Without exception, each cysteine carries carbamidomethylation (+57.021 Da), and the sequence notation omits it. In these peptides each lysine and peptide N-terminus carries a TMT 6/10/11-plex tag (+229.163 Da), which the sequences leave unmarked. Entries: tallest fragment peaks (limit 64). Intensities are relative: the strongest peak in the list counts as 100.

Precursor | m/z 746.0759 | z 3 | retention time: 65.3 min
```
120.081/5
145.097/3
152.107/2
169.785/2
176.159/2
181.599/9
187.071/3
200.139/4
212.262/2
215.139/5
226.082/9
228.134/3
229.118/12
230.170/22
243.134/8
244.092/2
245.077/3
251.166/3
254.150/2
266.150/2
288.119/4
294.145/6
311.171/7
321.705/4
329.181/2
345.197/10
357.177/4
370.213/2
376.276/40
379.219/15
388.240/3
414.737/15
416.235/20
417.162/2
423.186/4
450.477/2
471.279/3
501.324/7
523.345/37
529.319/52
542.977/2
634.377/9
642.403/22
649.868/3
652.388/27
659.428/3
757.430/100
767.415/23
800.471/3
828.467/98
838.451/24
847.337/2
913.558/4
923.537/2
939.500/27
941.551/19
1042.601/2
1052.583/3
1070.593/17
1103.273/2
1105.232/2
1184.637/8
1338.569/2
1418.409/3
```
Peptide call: DAILDALENLTADEFK
Posterior probability: 99%
Close rivals: none
Molecular formula: C94[13C]8H164N20[15N]2O33
Matched intensity: 87%
Cleavages seen: 15 of 15
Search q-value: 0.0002
Source protein: Apoptosis-associated speck-like protein containing a CARD (Pycard, Q8CHK8)
Position in protein: 6-21
Organism: Rattus norvegicus
Measured neutral mass: 2235.206 Da
Order not fixed by the main ion series: none
What each peak is:
```
120.081/5 <F immonium>
145.097/3 <unassigned>
152.107/2 <unassigned>
169.785/2 <unassigned>
176.159/2 <unassigned>
181.599/9 <unassigned>
187.071/3 <int DA>
200.139/4 <int NL-28>
212.262/2 <unassigned>
215.139/5 <int LT>
226.082/9 <int EN-18>
228.134/3 <int NL>
229.118/12 <int LD>
230.170/22 <cleaved tag>
243.134/8 <int LE>
244.092/2 <int EN>
245.077/3 <int DE>
251.166/3 <unassigned>
254.150/2 <unassigned>
266.150/2 <unassigned>
288.119/4 <int TAD>
294.145/6 <unassigned>
311.171/7 <int NLT-18>
321.705/4 <unassigned>
329.181/2 <int NLT>
345.197/10 <b1>
357.177/4 <int LEN>
370.213/2 <unassigned>
376.276/40 <y1>
379.219/15 <unassigned>
388.240/3 <a2>
414.737/15 <unassigned>
416.235/20 <b2>
417.162/2 <int TADE>
423.186/4 <unassigned>
450.477/2 <unassigned>
471.279/3 <unassigned>
501.324/7 <a3>
523.345/37 <y2>
529.319/52 <b3>
542.977/2 <unassigned>
634.377/9 <y3-18>
642.403/22 <b4>
649.868/3 <unassigned>
652.388/27 <y3>
659.428/3 <unassigned>
757.430/100 <b5>
767.415/23 <y4>
800.471/3 <a6>
828.467/98 <b6>
838.451/24 <y5>
847.337/2 <unassigned>
913.558/4 <a7>
923.537/2 <b7-18>
939.500/27 <y6>
941.551/19 <b7>
1042.601/2 <a8>
1052.583/3 <y7>
1070.593/17 <b8>
1103.273/2 <unassigned>
1105.232/2 <unassigned>
1184.637/8 <b9>
1338.569/2 <unassigned>
1418.409/3 <unassigned>
```

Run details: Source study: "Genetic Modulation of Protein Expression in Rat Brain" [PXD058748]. Sample from Rattus norvegicus. The sample: material: whole brain. The protein sample was treated with trypsin for digestion. The fragmentation method was HCD, and the measurements were made on Orbitrap Fusion.